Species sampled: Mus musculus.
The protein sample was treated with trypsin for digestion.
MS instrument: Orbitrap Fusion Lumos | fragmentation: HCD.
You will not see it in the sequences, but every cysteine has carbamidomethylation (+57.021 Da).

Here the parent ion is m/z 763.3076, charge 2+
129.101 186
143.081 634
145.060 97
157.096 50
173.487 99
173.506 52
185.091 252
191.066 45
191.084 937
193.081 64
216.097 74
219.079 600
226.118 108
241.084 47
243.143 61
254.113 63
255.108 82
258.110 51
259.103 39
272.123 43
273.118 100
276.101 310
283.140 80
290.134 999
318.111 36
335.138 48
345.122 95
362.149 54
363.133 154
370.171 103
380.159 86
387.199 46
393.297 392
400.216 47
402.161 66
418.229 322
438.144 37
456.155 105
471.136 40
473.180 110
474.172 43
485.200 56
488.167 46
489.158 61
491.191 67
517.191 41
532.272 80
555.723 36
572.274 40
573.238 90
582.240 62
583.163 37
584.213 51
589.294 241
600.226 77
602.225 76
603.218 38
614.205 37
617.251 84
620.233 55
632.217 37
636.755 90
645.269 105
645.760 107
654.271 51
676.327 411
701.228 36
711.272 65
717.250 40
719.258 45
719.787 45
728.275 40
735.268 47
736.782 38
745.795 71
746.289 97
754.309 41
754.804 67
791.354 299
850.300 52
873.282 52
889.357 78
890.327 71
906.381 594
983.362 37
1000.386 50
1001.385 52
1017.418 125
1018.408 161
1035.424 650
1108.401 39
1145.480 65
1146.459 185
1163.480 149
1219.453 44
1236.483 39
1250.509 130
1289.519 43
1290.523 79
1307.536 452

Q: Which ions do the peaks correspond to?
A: 193.081 is y2; 290.134 is y3; 418.229 is y4; 532.272 is y5; 589.294 is y6; 676.327 is y7; 791.354 is y8; 906.381 is y9; 1035.424 is y10; 1163.480 is y11; 582.240 is y11++; 1250.509 is y12; 1307.536 is y13; 654.271 is y13++; 719.787 is y14++; 219.079 is b2; 276.101 is b3; 363.133 is b4; 491.191 is b5; 620.233 is b6; 735.268 is b7; 1236.483 is b12; 272.123 is y3-H2O; 400.216 is y4-H2O; 572.274 is y6-NH3; 889.357 is y9-NH3; 1017.418 is y10-H2O; 1145.480 is y11-H2O; 1146.459 is y11-NH3; 573.238 is y11-H2O++; 617.251 is y12-NH3++; 1289.519 is y13-H2O; 1290.523 is y13-NH3; 645.269 is y13-H2O++; 645.760 is y13-NH3++; 711.272 is y14-NH3++; 345.122 is b4-H2O; 473.180 is b5-H2O; 602.225 is b6-H2O; 717.250 is b7-H2O; 1219.453 is b12-NH3; 191.084 is a2; 335.138 is a4; 754.309 is parent-H2O++; 145.060 is int. GS; 157.096 is int. PS-CO; 185.091 is int. PS; 216.097 is int. SQ; 243.143 is int. NK; 255.108 is int. GSQ-H2O; 258.110 is int. QE; 259.103 is int. SGN; 273.118 is int. GSQ; 387.199 is int. SGNK; 402.161 is int. GSQE; 754.804 is parent-H2O++ isotope

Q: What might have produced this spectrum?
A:
* SMGSQEDDSGNKPSS	99%

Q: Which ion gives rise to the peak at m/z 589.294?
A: m/z: 589.294 | Ion: y6 | Description: the last 6 residues (GNKPSS), charge 1+

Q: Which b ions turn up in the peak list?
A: b2, b3, b4, b5, b6, b7 and b12.

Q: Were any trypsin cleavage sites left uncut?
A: No missed cleavages.

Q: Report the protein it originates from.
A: COP9 signalosome complex subunit 3 (Cops3, O88543), residues 407 to 421.